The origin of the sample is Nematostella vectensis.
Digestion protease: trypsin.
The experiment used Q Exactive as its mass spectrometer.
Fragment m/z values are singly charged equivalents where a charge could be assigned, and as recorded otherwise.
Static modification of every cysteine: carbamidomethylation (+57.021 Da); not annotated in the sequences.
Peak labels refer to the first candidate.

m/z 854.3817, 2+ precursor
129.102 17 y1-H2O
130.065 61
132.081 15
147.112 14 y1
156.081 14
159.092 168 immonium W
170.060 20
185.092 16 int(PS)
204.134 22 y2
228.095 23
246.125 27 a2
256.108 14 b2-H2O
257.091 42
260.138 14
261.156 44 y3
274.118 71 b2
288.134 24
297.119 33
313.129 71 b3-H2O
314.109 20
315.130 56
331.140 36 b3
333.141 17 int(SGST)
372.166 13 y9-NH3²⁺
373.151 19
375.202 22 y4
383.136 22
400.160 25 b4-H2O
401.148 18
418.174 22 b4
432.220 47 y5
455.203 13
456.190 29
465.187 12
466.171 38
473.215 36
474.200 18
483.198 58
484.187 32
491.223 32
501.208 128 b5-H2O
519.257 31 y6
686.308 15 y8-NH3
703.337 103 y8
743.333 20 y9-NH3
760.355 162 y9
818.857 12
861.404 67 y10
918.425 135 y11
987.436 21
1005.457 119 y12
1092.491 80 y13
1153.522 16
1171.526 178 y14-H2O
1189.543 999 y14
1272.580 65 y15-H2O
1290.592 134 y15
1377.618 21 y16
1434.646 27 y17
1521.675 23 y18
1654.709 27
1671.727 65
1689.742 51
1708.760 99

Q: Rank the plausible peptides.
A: WSGSTPSSGTGPSSGNGGK, 0.99

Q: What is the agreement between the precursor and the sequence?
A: Calculated m/z: 854.3821; error: -0.4 ppm.

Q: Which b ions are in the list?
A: b2, b3 and b4.